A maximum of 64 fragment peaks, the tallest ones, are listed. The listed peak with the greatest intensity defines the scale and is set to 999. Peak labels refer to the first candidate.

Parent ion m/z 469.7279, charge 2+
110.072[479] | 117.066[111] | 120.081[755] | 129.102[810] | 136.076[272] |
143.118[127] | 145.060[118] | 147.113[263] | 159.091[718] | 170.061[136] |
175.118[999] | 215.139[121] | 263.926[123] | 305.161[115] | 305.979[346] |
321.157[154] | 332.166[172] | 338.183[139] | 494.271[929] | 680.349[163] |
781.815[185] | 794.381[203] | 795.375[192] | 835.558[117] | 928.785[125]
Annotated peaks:
mz,ion
175.118,y1
338.183,y2
494.271,y4
680.349,y5
145.060,b2
321.157,y2-NH3
332.166,y5-NH3++
117.066,a2
136.076,Imm-Y
159.091,Imm-W
Proposed peptides: {"GSGGWGVYR": "99%"}
Calculated monoisotopic mass: 937.4406 Da; Precursor error: +0.7 ppm; Matched intensity: 48%; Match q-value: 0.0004; Taxon: Homo sapiens; Stretches of unproven order: G1-S2, G6-V7

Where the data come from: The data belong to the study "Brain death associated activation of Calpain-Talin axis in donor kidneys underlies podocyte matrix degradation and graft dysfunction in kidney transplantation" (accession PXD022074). The sample derives from Homo sapiens. Sample details: run type: fraction series; material: kidney cortex biopsy, pooled; fraction: gel slice 04. Proteolysis was carried out with trypsin. These spectra were measured on Q Exactive HF.